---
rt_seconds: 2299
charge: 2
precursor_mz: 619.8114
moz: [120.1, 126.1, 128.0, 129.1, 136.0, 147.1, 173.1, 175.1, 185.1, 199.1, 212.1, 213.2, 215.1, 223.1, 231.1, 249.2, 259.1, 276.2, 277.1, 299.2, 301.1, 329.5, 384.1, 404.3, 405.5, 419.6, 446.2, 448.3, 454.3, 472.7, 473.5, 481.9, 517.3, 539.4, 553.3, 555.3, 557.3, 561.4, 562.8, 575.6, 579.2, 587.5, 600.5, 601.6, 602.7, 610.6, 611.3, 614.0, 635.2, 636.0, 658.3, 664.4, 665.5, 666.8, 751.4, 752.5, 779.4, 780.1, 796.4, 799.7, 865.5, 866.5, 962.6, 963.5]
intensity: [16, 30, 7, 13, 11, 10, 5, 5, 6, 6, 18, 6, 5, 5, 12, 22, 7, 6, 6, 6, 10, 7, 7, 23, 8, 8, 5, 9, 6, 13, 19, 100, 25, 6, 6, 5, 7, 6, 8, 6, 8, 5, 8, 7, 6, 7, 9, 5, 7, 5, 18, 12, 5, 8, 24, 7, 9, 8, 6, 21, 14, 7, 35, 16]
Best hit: EFPNSFLGATR
Probability: 0.99
Mods: none
Elemental formula: C56H83N15O17
Explained intensity: 45%
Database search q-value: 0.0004
Neutral mass: 1237.608 Da
Order not fixed by the main ion series: G8-A9
Matched peaks: 120.1 Imm-F, 175.1 y1, 249.2 a2, 276.2 y2, 277.1 b2, 404.3 y4, 481.9 y9++, 517.3 y5, 555.3 y10++, 557.3 b5-H2O, 664.4 y6, 665.5 y6 M+1, 751.4 y7, 752.5 y7 M+1, 865.5 y8, 866.5 y8 M+1, 962.6 y9, 963.5 b9

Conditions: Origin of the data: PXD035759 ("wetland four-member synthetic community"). A four-species synthetic wetland community (cellulolytic fermenter, sulfate reducer, hydrogenotrophic and acetoclastic methanogens) was grown on cellulose for 7 days, with or without daily sulfate addition, to study cross-feeding and the response to sulfate intrusion. Protease: trypsin. The fragmentation method was HCD, and the measurements were made on LTQ Orbitrap Elite. The fragment scans are low resolution (about ±0.5 m/z).